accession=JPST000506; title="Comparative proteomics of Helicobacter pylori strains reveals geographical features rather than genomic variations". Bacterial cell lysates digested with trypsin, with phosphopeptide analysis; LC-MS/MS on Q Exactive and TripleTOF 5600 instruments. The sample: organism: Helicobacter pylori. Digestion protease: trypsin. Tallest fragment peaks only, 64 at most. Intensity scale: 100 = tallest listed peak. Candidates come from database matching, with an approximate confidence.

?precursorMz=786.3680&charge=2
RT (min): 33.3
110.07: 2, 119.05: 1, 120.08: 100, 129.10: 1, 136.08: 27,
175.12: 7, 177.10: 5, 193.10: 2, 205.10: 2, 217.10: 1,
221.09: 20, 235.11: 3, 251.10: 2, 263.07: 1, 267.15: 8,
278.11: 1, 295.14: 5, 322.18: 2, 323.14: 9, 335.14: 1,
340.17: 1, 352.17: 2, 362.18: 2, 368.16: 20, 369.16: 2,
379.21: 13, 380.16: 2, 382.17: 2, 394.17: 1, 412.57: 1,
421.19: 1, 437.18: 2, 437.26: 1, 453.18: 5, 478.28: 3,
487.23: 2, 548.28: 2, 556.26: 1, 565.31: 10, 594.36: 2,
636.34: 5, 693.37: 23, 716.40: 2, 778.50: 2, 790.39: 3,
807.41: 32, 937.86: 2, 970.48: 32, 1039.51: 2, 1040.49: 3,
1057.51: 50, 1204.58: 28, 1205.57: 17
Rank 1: YGFFSYNGASVGFR
Estimated confidence: confident, 99%
Modifications: none; Formula: C75H98N18O20; Theoretical neutral mass: 1570.7205 Da; Error: +0.6 ppm; Neutral mass: 1570.721 Da
Matched peaks: imm F (120.08); imm Y (136.08); y1 (175.12); GF-CO internal (177.10); a2 (193.10); GF internal (205.10); FS-H2O internal (217.10); b2 (221.09); FS internal (235.11); SY internal (251.10); FF-CO internal (267.15); YN internal (278.11); FF internal (295.14); y2 (322.18); YNG internal (335.14); a3 (340.17); GFF internal (352.17); y3-NH3 (362.18); b3 (368.16); b3 13C (369.16); y3 (379.21); FFS internal (382.17); y4 (478.28); y5-NH3 (548.28); y5 (565.31); y6 (636.34); y7 (693.37); y8-NH3 (790.39); y8 (807.41); y9 (970.48); y10-NH3 (1040.49); y10 (1057.51); y11 (1204.58); y11 13C (1205.57)